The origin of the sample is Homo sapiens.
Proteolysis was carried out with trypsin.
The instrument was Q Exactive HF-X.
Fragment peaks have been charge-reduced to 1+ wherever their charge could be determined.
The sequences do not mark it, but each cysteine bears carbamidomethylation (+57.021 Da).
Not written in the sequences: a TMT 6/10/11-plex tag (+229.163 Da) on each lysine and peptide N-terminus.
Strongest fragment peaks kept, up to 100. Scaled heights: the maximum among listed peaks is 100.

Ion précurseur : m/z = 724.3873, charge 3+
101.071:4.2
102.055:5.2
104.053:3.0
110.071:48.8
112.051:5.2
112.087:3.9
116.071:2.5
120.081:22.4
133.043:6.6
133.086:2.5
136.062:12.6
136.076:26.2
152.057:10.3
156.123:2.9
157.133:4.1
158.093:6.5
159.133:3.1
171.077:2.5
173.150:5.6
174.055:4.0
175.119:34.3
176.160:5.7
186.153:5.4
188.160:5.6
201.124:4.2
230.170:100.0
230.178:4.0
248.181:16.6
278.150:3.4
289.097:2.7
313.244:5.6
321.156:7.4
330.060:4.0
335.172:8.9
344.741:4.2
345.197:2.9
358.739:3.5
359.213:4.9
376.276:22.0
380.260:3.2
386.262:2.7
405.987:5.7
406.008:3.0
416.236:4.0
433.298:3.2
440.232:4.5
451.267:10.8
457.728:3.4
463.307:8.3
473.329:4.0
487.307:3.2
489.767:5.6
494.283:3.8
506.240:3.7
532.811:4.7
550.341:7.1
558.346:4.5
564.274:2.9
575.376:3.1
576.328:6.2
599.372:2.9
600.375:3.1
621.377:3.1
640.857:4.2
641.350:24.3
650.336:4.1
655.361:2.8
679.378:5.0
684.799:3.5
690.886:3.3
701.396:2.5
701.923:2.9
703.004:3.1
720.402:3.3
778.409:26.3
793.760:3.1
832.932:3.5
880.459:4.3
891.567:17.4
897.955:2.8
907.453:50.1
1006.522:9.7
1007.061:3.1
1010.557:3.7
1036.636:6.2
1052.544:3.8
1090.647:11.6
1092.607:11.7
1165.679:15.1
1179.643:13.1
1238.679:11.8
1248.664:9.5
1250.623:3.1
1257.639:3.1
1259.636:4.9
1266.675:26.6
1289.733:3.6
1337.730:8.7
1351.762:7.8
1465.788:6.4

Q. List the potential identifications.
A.
1. YTFHEVITAGSDASSK [high, 99%]

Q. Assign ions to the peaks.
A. 102.06 is Imm-E | 110.07 is Imm-H | 120.08 is Imm-F | 136.08 is Imm-Y | 230.17 is tag ion | 376.28 is y1 | 463.31 is y2 | 494.28 is b2 | 550.34 is y3 | 621.38 is y4 | 641.35 is b3 | 778.41 is b4 | 880.46 is y7 | 907.45 is b5 | 1006.52 is b6 | 1052.54 is y9

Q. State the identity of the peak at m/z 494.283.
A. mz=494.283; ion=b2; description=the first 2 residues (YT), charge 1+

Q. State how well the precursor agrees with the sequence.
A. The calculated value is m/z 724.3843, and the resulting error is +4.1 ppm.

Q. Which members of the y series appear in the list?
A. y1, y2, y3, y4, y7 and y9.

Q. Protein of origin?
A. Bifunctional heparan sulfate N-deacetylase/N-sulfotransferase 1 (NDST1, P52848), residues 728 to 743.